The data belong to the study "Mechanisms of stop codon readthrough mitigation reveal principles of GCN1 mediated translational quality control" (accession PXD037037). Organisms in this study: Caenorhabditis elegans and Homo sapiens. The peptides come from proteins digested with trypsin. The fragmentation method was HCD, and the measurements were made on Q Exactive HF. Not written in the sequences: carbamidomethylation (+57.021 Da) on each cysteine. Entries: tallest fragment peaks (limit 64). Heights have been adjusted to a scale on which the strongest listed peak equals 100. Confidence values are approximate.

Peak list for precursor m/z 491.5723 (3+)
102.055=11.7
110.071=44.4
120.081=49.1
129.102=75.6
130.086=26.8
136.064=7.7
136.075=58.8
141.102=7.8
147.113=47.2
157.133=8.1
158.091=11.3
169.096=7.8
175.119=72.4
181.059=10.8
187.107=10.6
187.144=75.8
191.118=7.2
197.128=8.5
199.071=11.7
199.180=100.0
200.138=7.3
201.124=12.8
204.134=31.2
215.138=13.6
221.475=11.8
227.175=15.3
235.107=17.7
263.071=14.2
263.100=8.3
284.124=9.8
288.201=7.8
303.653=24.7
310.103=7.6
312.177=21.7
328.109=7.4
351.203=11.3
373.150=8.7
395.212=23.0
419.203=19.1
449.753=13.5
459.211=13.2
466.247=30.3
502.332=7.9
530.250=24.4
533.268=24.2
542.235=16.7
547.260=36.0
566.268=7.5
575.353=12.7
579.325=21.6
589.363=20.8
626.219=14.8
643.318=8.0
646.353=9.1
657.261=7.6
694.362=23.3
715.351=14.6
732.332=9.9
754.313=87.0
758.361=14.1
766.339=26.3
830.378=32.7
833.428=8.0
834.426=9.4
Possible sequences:
1. DFRQPADLAM(+15.99)HR 99%
Chemical formula: C62H97N21O19S | Bond coverage: 9 of 11 | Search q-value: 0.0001 | Source protein: Zinc finger protein 668 (ZNF668, Q96K58) | Position in protein: 316-327
Fragment annotation: 110.07 = immonium H, 120.08 = immonium F, 158.09 = y1-17, 175.12 = y1, 235.11 = a2, 263.10 = b2, 284.12 = int. PAD, 312.18 = y2, 395.21 = y3-64, 419.20 = b3, 459.21 = y3, 466.25 = y4-64, 530.25 = y4, 547.26 = b4, 694.36 = y6-64, 715.35 = b6, 758.36 = y6, 830.38 = b7